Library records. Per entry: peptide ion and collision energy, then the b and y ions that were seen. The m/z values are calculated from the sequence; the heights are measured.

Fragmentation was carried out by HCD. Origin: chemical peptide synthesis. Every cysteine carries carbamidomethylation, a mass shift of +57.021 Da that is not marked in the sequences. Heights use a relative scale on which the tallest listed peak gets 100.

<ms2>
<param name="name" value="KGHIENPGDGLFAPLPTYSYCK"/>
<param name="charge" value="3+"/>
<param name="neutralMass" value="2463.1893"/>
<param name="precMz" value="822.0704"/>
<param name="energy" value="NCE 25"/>
<masses>147.113 186.124 307.143 323.183 417.217 436.267 459.705 470.207 474.730 503.241 516.247 557.239 559.783 564.773 600.292 633.317 668.836 673.826 679.352 717.362 720.302 773.904 816.392 821.350 822.431 833.426 893.429 918.403 948.453 1005.475 1031.487 1118.559 1128.539 1199.577 1265.627 1336.664 1346.645 1546.801</masses>
<heights>2 1 3 1 1 2 23 2 5 42 3 5 57 36 17 58 83 3 7 10 5 9 3 2 99 1 2 71 5 18 6 30 100 19 12 27 14 1</heights>
<ion>"y1" "b2" "y2" "b3" "b8(2+)" "b4" "y7(2+)" "y3" "b9(2+)" "b10(2+)" "y8(2+)" "y4" "b11(2+)" "y9(2+)" "y10(2+)" "b12(2+)" "b13(2+)" "y11(2+)" "b6" "b14(2+)" "y5" "b15(2+)" "y14(2+)" "y6" "b16(2+)" "b8" "y16(2+)" "y7" "b9" "b10" "y8" "b11" "y9" "y10" "b12" "b13" "y11" "b15"</ion>
</ms2>

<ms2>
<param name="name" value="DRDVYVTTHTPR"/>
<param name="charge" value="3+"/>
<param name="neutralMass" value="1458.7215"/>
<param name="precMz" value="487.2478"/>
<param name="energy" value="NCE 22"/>
<masses>175.119 255.643 272.172 306.167 356.690 373.219 374.685 425.209 486.231 487.756 510.278 544.262 594.786 611.326 649.294 712.374 748.362 849.410 950.458</masses>
<heights>2 8 3 7 5 6 2 2 3 100 11 2 2 6 8 7 7 3 3</heights>
<ion>"y1" "y4(2+)" "y2" "y5(2+)" "y6(2+)" "y3" "b6(2+)" "b7(2+)" "b4" "y8(2+)" "y4" "b9(2+)" "b10(2+)" "y5" "b5" "y6" "b6" "b7" "b8"</ion>
</ms2>

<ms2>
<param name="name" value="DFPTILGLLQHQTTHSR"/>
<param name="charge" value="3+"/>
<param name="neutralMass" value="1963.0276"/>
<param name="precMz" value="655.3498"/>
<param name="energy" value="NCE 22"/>
<masses>263.103 433.715 461.203 497.744 554.286 574.287 610.828 639.339 687.371 695.881 752.423 802.947 851.473</masses>
<heights>11 1 1 1 3 2 2 30 4 31 12 16 100</heights>
<ion>"b2" "y7(2+)" "b4" "y8(2+)" "y9(2+)" "b5" "y10(2+)" "y11(2+)" "b6" "y12(2+)" "y13(2+)" "y14(2+)" "y15(2+)"</ion>
</ms2>

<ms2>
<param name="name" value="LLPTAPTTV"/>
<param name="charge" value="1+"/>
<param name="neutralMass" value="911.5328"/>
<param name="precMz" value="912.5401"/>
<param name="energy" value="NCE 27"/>
<masses>219.134 227.175 320.182 324.228 417.234 425.276 488.271 496.313 589.319 593.366 686.372 694.413 795.461 799.456</masses>
<heights>3 2 1 1 76 2 16 24 1 1 100 2 5 3</heights>
<ion>"y2" "b2" "y3" "b3" "y4" "b4" "y5" "b5" "y6" "b6" "y7" "b7" "b8" "y8"</ion>
</ms2>

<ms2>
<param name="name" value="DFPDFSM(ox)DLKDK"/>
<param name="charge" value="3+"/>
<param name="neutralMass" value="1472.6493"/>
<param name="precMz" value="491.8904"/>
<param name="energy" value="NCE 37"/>
<masses>147.113 252.163 262.140 263.103 360.155 383.194 390.235 426.710 500.244 503.319 557.758 606.284 618.346 765.381 852.413 999.482 1114.509</masses>
<heights>100 13 99 65 43 14 61 14 8 50 13 11 39 12 54 16 28</heights>
<ion>"y1" "y4(2+)" "y2" "b2" "b3" "y6(2+)" "y3" "y7(2+)" "y8(2+)" "y4" "y9(2+)" "y10(2+)" "y5" "y6" "y7" "y8" "y9"</ion>
</ms2>

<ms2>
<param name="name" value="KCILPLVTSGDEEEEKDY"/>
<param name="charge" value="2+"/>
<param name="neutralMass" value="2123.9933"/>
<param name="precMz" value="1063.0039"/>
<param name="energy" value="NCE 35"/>
<masses>182.081 289.133 297.108 402.217 425.203 515.301 554.246 612.354 683.288 725.438 812.331 824.506 925.554 941.373 972.467 1113.422 1184.634 1200.454 1301.502 1400.570 1610.707</masses>
<heights>7 64 5 89 57 100 23 13 9 18 8 38 7 13 5 16 6 11 22 6 5</heights>
<ion>"y1" "b2" "y2" "b3" "y3" "b4" "y4" "b5" "y5" "b6" "y6" "b7" "b8" "y7" "b17(2+)" "y9" "b11" "y10" "y11" "y12" "y14"</ion>
</ms2>

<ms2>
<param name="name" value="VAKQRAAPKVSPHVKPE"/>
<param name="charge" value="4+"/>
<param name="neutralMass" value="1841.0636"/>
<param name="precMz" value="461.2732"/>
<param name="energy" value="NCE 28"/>
<masses>148.060 171.113 187.108 245.113 292.187 299.208 305.171 317.535 327.706 350.557 353.698 363.224 373.208 373.217 379.568 396.896 397.214 411.751 411.919 427.266 446.748 457.605 472.277 472.609 475.798 490.628 510.795 515.295 525.333 533.326 557.993 559.322 565.677 568.849 581.672 594.840 609.336 617.375 630.359 654.405 685.904 706.388 708.410 725.442 735.439 772.439 793.420 892.489 950.589</masses>
<heights>2 15 1 45 2 1 7 1 2 1 23 10 14 14 2 1 7 1 3 1 5 16 10 2 9 3 2 18 3 8 77 12 1 7 100 1 5 1 1 1 6 5 1 3 2 1 3 2 1</heights>
<ion>"y1" "b2" "y3(2+)" "y2" "b5(2+)" "b3" "y5(2+)" "b9(3+)" "b6(2+)" "b10(3+)" "y6(2+)" "b7(2+)" "y3" "y10(3+)" "b11(3+)" "y11(3+)" "y7(2+)" "b8(2+)" "b12(3+)" "b4" "y8(2+)" "b13(3+)" "y4" "y13(3+)" "b9(2+)" "b14(3+)" "y9(2+)" "y14(3+)" "b10(2+)" "b15(3+)" "y15(3+)" "y10(2+)" "b16(3+)" "b11(2+)" "y16(3+)" "y11(2+)" "y5" "b12(2+)" "y12(2+)" "b6" "b13(2+)" "y6" "y13(2+)" "b7" "b14(2+)" "y14(2+)" "y7" "y8" "b9"</ion>
</ms2>

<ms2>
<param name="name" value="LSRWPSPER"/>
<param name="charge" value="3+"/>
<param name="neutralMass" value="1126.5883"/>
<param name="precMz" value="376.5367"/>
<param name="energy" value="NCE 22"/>
<masses>175.119 179.116 201.111 272.156 293.153 304.162 320.682 357.224 364.198 386.193 401.214 412.724 464.243 488.246 507.759 543.304 585.299 727.389 771.378</masses>
<heights>5 1 8 3 4 2 10 3 15 1 55 1 13 11 100 8 5 3 1</heights>
<ion>"y1" "b3(2+)" "y3(2+)" "b4(2+)" "y5(2+)" "y2" "b5(2+)" "b3" "b6(2+)" "y6(2+)" "y3" "b7(2+)" "y7(2+)" "y4" "y8(2+)" "b4" "y5" "b6" "y6"</ion>
</ms2>

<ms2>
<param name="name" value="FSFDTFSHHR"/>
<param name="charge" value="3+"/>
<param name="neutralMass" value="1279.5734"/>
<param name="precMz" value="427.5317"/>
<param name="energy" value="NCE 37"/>
<masses>156.593 175.119 225.122 235.108 268.638 312.178 342.172 392.696 449.237 523.744 536.269 567.260 598.251 683.337 784.385 899.412 1046.480</masses>
<heights>1 83 14 60 15 63 17 15 46 3 100 1 1 54 46 44 1</heights>
<ion>"y2(2+)" "y1" "y3(2+)" "b2" "y4(2+)" "y2" "y5(2+)" "y6(2+)" "y3" "y8(2+)" "y4" "y9(2+)" "b5" "y5" "y6" "y7" "y8"</ion>
</ms2>

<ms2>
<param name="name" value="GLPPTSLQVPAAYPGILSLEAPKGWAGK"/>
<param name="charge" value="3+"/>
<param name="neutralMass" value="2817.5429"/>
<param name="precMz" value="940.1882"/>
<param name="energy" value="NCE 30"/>
<masses>147.113 171.113 204.134 268.166 275.171 461.251 518.272 528.795 553.298 572.311 628.854 666.382 685.396 743.420 762.433 794.441 814.457 843.964 893.509 943.500 963.528 1013.062 1056.584 1132.636 1133.633 1143.616 1256.700 1276.200 1369.784 1392.752 1426.805 1523.858</masses>
<heights>3 4 15 41 20 4 17 6 5 18 21 13 4 83 75 11 56 15 33 50 100 10 29 4 4 67 40 5 4 11 12 49</heights>
<ion>"y1" "b2" "y2" "b3" "y3" "y4" "y5" "y10(2+)" "b6" "y11(2+)" "y12(2+)" "b7" "y13(2+)" "y7" "y15(2+)" "b8" "y8" "y16(2+)" "b9" "y9" "y19(2+)" "y20(2+)" "y10" "b12" "y22(2+)" "y11" "y12" "y25(2+)" "y13" "b14" "y14" "y15"</ion>
</ms2>

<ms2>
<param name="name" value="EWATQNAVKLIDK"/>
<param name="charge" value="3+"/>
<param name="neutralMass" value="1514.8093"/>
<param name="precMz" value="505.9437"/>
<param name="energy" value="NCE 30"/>
<masses>147.113 262.140 316.129 375.224 450.779 488.308 514.809 565.332 600.851 616.403 693.891 715.471 786.508 900.551 1028.610</masses>
<heights>26 18 2 8 10 5 20 73 100 16 6 9 13 20 5</heights>
<ion>"y1" "y2" "b2" "y3" "y8(2+)" "y4" "y9(2+)" "y10(2+)" "y11(2+)" "y5" "y12(2+)" "y6" "y7" "y8" "y9"</ion>
</ms2>

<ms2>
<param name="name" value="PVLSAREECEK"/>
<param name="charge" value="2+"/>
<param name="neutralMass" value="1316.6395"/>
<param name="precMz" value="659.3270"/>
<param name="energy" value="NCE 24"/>
<masses>147.113 197.128 276.155 310.213 397.245 436.186 504.724 521.753 561.266 565.229 586.274 610.801 624.383 694.271 753.425 850.372 882.468 921.409 1008.441 1042.499 1121.526 1171.541 1220.594</masses>
<heights>41 77 17 27 9 33 5 8 100 18 50 24 8 10 21 8 34 16 50 15 76 60 13</heights>
<ion>"y1" "b2" "y2" "b3" "b4" "y3" "y8(2+)" "b9(2+)" "y9(2+)" "y4" "b10(2+)" "y10(2+)" "b6" "y5" "b7" "y6" "b8" "y7" "y8" "b9" "y9" "b10" "y10"</ion>
</ms2>

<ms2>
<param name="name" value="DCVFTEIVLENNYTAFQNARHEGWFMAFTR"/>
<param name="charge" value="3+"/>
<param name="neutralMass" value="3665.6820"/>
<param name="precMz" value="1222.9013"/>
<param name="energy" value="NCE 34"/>
<masses>175.119 276.065 375.133 522.202 623.249 752.292 754.864 1015.482 1144.524 1174.045 1231.066 1295.588 1352.130 1401.664</masses>
<heights>39 100 54 24 12 22 9 31 15 11 25 51 67 60</heights>
<ion>"y1" "b2" "b3" "b4" "b5" "b6" "y12(2+)" "y8" "y9" "y19(2+)" "y20(2+)" "y21(2+)" "y22(2+)" "y23(2+)"</ion>
</ms2>

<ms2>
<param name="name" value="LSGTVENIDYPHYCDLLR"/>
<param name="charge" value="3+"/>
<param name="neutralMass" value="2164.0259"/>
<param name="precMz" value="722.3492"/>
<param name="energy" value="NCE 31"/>
<masses>175.119 201.123 258.145 288.203 359.193 401.287 420.208 488.737 516.314 537.263 587.304 618.795 676.309 701.346 732.851 789.872 839.408 854.393 903.928 954.451 976.467 982.962 1026.478 1073.520 1236.583 1351.610 1464.694 1578.737</masses>
<heights>20 51 10 4 13 21 2 28 6 48 3 27 39 6 14 33 32 62 26 7 18 22 18 100 24 29 4 4</heights>
<ion>"y1" "b2" "b3" "y2" "b4" "y3" "y6(2+)" "y7(2+)" "y4" "y8(2+)" "b6" "y9(2+)" "y10(2+)" "b7" "y11(2+)" "y12(2+)" "y6" "y13(2+)" "y14(2+)" "y15(2+)" "y7" "y16(2+)" "y17(2+)" "y8" "y9" "y10" "y11" "y12"</ion>
</ms2>